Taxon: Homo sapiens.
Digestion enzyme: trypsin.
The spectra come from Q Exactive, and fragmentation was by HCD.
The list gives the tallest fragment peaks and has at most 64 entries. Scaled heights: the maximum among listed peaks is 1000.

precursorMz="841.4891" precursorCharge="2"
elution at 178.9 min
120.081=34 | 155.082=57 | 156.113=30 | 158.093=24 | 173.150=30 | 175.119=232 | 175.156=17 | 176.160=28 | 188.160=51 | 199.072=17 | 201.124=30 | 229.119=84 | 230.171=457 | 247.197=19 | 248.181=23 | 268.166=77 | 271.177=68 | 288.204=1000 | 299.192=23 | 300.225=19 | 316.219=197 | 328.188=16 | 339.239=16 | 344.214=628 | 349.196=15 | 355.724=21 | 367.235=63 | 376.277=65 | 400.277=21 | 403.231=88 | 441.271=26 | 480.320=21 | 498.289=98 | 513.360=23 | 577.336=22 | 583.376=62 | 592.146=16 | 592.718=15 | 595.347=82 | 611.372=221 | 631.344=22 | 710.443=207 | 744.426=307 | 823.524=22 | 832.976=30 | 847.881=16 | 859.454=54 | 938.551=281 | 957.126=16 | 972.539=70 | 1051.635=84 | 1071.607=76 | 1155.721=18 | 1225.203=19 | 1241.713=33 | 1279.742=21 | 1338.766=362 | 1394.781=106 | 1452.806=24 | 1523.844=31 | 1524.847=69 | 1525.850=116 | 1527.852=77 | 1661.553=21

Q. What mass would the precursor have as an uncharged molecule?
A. Neutral mass: 1680.964 Da; formula: (m/z − 1.00728) × 2.

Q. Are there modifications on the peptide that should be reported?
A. Yes, list a TMT 6/10/11-plex tag on the N-terminus.

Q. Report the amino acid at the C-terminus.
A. R = arginine.

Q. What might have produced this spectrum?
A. [TMT6plex]-NPGLVLDIVEDLR [very high, 99%]

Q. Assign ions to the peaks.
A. y2 = 288.204, b1 = 344.214, intact tag = 230.171, y12 = 1338.766, y6 = 744.426, b7 = 938.551, y1 = 175.119, b4 = 611.372, b5 = 710.443, a1 = 316.219, b11 = 1394.781, b3 = 498.289, y3 = 403.231, int. LD = 229.119, b8 = 1051.635, int. PGLVLD = 595.347, int. PGL = 268.166, y9 = 1071.607, y8 = 972.539, y2-NH3 = 271.177, int. PGLV = 367.235, a4 = 583.376, int. PG = 155.082, y7 = 859.454, y11 = 1241.713, prec-NH3^2 = 832.976, int. LD-CO = 201.124, b2 = 441.271, y1-NH3 = 158.093, b6 = 823.524, y5 = 631.344, b10 = 1279.742, int. PGLVL = 480.320, int. VLD = 328.188

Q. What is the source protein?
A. Deoxyhypusine synthase (DHPS, P49366), residues 252 to 264.

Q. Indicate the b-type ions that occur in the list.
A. b1, b2, b3, b4, b5, b6, b7, b8, b10 and b11.

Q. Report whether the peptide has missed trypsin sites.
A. None present.